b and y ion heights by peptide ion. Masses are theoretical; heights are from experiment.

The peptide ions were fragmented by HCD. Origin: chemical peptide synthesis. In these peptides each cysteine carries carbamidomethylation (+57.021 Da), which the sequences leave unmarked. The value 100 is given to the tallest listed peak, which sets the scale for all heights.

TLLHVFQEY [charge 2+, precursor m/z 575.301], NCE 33
182.081|100.0 "y_1"
215.139|19.0 "b_2"
311.124|4.0 "y_2"
356.213|3.0 "b_6^2"
420.242|3.0 "b_7^2"
465.282|48.0 "b_4"
564.350|58.0 "b_5"
711.419|36.0 "b_6"
839.477|29.0 "b_7"
935.462|5.0 "y_7"
968.520|17.0 "b_8"

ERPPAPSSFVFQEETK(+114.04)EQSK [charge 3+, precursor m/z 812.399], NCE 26
147.113|7.0 "y_1"
234.145|23.0 "y_2"
286.151|19.0 "b_2"
362.203|13.0 "y_3"
368.193|3.0 "b_7^2"
411.709|7.0 "b_8^2"
417.719|5.0 "y_6^2"
482.241|4.0 "y_7^2"
485.243|29.0 "b_9^2"
491.246|30.0 "y_4"
534.777|54.0 "b_10^2"
546.762|6.0 "y_8^2"
551.294|24.0 "b_5"
608.311|24.0 "b_11^2"
610.791|12.0 "y_9^2"
672.341|14.0 "b_12^2"
684.326|40.0 "y_10^2"
733.384|25.0 "y_5"
733.860|5.0 "y_11^2"
735.378|6.0 "b_7"
736.862|27.0 "b_13^2"
801.383|9.0 "b_14^2"
807.394|13.0 "y_12^2"
822.410|26.0 "b_8"
834.432|48.0 "y_6"
851.907|4.0 "b_15^2"
942.952|6.0 "y_15^2"
963.474|53.0 "y_7"
969.479|78.0 "b_9"
972.976|11.0 "b_16^2"
1037.497|8.0 "b_17^2"
1068.547|100.0 "b_10"
1075.524|27.0 "y_18^2"
1092.517|80.0 "y_8"
1101.527|8.0 "b_18^2"
1215.616|32.0 "b_11"
1220.575|42.0 "y_9"
1343.674|10.0 "b_12"
1367.644|51.0 "y_10"
1466.712|7.0 "y_11"

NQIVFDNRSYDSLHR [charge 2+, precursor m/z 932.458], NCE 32
175.119|40.0 "y_1"
243.109|30.0 "b_2"
356.193|20.0 "b_3"
512.294|100.0 "y_4"
574.284|100.0 "y_9^2"
1352.623|50.0 "b_11"

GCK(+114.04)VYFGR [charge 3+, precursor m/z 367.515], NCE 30
175.119|26.0 "y_1"
190.108|3.0 "y_3^2"
218.059|12.0 "b_2"
230.602|3.0 "b_3^2"
232.140|32.0 "y_2"
271.640|3.0 "y_4^2"
379.209|100.0 "y_3"
460.197|28.0 "b_3"
542.272|83.0 "y_4"
559.266|10.0 "b_4"
641.341|14.0 "y_5"

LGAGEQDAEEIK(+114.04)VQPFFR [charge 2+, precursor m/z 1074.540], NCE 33
171.113|7.0 "b_2"
175.119|12.0 "y_1"
242.150|4.0 "b_3"
299.171|5.0 "b_4"
322.187|8.0 "y_2"
428.214|7.0 "b_5"
469.256|6.0 "y_3"
556.273|6.0 "b_6"
566.309|100.0 "y_4"
671.299|10.0 "b_7"
694.367|55.0 "y_5"
742.337|4.0 "b_8"
793.436|49.0 "y_6"
871.379|4.0 "b_9"
1000.422|12.0 "b_10"
1017.998|4.0 "y_17^2"
1035.573|74.0 "y_7"
1113.506|4.0 "b_11"
1148.657|42.0 "y_8"
1277.700|48.0 "y_9"
1355.644|5.0 "b_12"
1406.743|42.0 "y_10"
1454.712|3.0 "b_13"
1477.780|36.0 "y_11"
1592.807|37.0 "y_12"
1720.865|12.0 "y_13"

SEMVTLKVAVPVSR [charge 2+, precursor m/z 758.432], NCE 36
175.119|14.0 "y_1"
217.082|88.0 "b_2"
262.151|4.0 "y_2"
348.122|54.0 "b_3"
361.219|1.0 "y_3"
428.274|7.0 "y_8^2"
447.191|11.0 "b_4"
458.272|50.0 "y_4"
535.340|3.0 "y_10^2"
548.238|11.0 "b_5"
557.341|18.0 "y_5"
584.874|2.0 "y_11^2"
628.378|68.0 "y_6"
650.394|4.0 "y_12^2"
661.323|2.0 "b_6"
727.446|100.0 "y_7"
855.541|96.0 "y_8"
888.486|7.0 "b_8"
959.523|4.0 "b_9"
968.625|47.0 "y_9"
1058.591|1.0 "b_10"
1069.673|78.0 "y_10"
1168.741|15.0 "y_11"
1299.782|7.0 "y_12"

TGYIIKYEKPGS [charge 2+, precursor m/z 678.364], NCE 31
159.076|9.0 "b_2"
260.124|95.0 "y_3"
322.140|100.0 "b_3"
388.219|13.0 "y_4"
435.224|46.0 "b_4"
461.256|17.0 "y_8^2"
517.262|15.0 "y_5"
548.308|17.0 "b_5"
599.329|22.0 "y_10^2"
680.325|29.0 "y_6"
808.420|43.0 "y_7"
839.466|15.0 "b_7"
921.504|33.0 "y_8"
968.509|11.0 "b_8"
1096.604|11.0 "b_9"

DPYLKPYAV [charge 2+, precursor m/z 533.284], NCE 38
118.086|55.0 "y_1"
189.123|33.0 "y_2"
213.087|59.0 "b_2"
352.187|11.0 "y_3"
376.150|66.0 "b_3"
449.239|100.0 "y_4"
475.771|4.0 "y_8^2"
489.234|16.0 "b_4"
577.334|39.0 "y_5"
617.329|2.0 "b_5"
690.419|14.0 "y_6"
714.382|3.0 "b_6"
853.482|10.0 "y_7"
877.445|2.0 "b_7"

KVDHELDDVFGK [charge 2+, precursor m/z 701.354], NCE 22
147.113|20.0 "y_1"
204.134|75.0 "y_2"
228.171|11.0 "b_2"
343.198|100.0 "b_3"
351.203|59.0 "y_3"
450.271|76.0 "y_4"
476.722|6.0 "b_8^2"
480.257|21.0 "b_4"
526.256|12.0 "b_9^2"
530.259|11.0 "y_9^2"
565.298|64.0 "y_5"
587.772|73.0 "y_10^2"
599.791|12.0 "b_10^2"
609.299|26.0 "b_5"
628.301|37.0 "b_11^2"
637.307|98.0 "y_11^2"
680.325|27.0 "y_6"
722.383|16.0 "b_6"
793.409|32.0 "y_7"
837.410|59.0 "b_7"
922.452|28.0 "y_8"
952.437|69.0 "b_8"
1051.505|52.0 "b_9"
1059.510|89.0 "y_9"
1174.537|44.0 "y_10"
1198.574|50.0 "b_10"
1255.595|27.0 "b_11"
1273.606|30.0 "y_11"

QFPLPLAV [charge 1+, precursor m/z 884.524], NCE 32
189.123|5.0 "y_2"
276.134|27.0 "b_2"
302.207|3.0 "y_3"
373.187|30.0 "b_3"
399.260|100.0 "y_4"
486.271|11.0 "b_4"
609.397|33.0 "y_6"
696.408|4.0 "b_6"
767.445|6.0 "b_7"

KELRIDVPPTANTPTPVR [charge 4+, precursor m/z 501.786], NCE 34
175.119|56.0 "y_1"
186.124|6.0 "y_3^2"
274.187|8.0 "y_2"
285.174|18.0 "y_5^2"
371.240|42.0 "y_3"
378.224|7.0 "b_6^2"
427.758|25.0 "b_7^2"
472.288|19.0 "y_4"
476.285|31.0 "b_8^2"
479.268|4.0 "b_13^3"
524.811|7.0 "b_9^2"
569.341|100.0 "y_5"
575.335|21.0 "b_10^2"
610.854|23.0 "b_11^2"
667.875|11.0 "b_12^2"
670.388|8.0 "y_6"
755.441|14.0 "b_6"
784.431|5.0 "y_7"
854.509|24.0 "b_7"

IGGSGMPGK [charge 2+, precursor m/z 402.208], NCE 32
147.113|6.0 "y_1"
171.113|11.0 "b_2"
204.134|8.0 "y_2"
228.134|2.0 "b_3"
301.187|100.0 "y_3"
432.228|3.0 "y_4"
489.249|3.0 "y_5"
576.281|3.0 "y_6"
633.302|10.0 "y_7"
690.324|43.0 "y_8"

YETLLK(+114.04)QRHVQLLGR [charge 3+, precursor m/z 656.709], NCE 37
175.119|47.0 "y_1"
232.140|10.0 "y_2"
293.113|48.0 "b_2"
345.224|9.0 "y_3"
394.161|13.0 "b_3"
489.801|8.0 "y_8^2"
553.831|17.0 "y_9^2"
586.367|15.0 "y_5"
674.900|43.0 "y_10^2"
685.436|11.0 "y_6"
731.442|52.0 "y_11^2"
787.984|38.0 "y_12^2"
822.494|16.0 "y_7"
838.508|100.0 "y_13^2"
903.029|39.0 "y_14^2"